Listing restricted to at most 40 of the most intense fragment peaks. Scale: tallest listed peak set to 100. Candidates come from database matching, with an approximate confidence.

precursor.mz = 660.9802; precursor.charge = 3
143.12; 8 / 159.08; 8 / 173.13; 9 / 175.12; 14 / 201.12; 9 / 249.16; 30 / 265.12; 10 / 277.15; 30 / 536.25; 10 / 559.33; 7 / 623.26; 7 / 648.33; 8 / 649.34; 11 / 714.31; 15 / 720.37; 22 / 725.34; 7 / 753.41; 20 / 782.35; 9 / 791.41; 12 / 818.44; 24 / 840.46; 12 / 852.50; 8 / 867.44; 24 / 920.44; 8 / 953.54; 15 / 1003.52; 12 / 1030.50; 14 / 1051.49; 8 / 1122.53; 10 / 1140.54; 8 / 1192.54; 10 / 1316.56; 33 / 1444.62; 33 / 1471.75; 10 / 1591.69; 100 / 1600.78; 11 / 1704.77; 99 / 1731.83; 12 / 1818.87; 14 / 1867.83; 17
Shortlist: {"LYIFQASPADAGQYVC(cam)R with a sodium ion in place of a proton (+21.982 Da) (unlocalised)": "probable"}
From protein: Basement membrane-specific heparan sulfate proteoglycan core protein (HSPG2, P98160)
Residues: 2296-2312
Taxon: Homo sapiens
Peaks accounted for: int. AS at 159.08 | y1 at 175.12 | a2 at 249.16 | b2 at 277.15 | y11^2 at 623.26 | b5-NH3 at 648.33 | y13-NH3^2 at 714.31 | y5 at 725.34 | y6 at 782.35 | y12 at 1316.56 | y13 at 1444.62 | y14 at 1591.69 | y15 at 1704.77 | y16 at 1867.83

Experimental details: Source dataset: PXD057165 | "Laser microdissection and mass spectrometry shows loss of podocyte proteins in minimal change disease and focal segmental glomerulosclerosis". organism=Homo sapiens. Experimental condition: material: kidney glomeruli (laser-microdissected, FFPE biopsy); clinical group: membranous nephropathy. Cleavage enzyme: trypsin. These spectra were measured on Q Exactive.